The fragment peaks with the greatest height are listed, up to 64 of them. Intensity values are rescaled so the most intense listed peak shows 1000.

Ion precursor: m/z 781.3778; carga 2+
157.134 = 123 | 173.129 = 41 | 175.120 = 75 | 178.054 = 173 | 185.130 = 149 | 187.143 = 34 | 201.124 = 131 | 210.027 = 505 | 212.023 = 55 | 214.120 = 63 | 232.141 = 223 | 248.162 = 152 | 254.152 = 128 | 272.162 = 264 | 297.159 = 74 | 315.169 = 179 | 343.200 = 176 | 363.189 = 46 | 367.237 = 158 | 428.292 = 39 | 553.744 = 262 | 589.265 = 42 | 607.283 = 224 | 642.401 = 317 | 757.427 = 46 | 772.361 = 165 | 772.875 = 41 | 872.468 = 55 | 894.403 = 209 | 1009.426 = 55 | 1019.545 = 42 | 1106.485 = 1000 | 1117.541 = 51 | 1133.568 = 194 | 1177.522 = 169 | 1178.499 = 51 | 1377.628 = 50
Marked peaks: {"a2": 157.134, "IS-CO internal": 173.129, "y1": 175.120, "b2": 185.130, "IS internal": 201.124, "y2": 232.141, "b3-H2O": 254.152, "b3": 272.162, "b4-H2O": 367.237, "y10^2": 553.744, "y11^2": 589.265, "y5": 607.283, "parent-NH3^2": 772.875, "y8": 894.403, "y9": 1009.426, "y10": 1106.485, "y11": 1177.522, "y13": 1377.628}
Top hit: AISLAPDSAEPYN[Deamidated]GR, 95%
Modifications: deamidation on N13
Calculated monoisotopic mass: 1560.7420 Da
Intensity explained: 58%
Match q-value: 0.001
Order not shown by the fragments: A1-I2, S8-E10, P11-N13

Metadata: Proteins were digested with trypsin. The mass spectrometer was Q Exactive.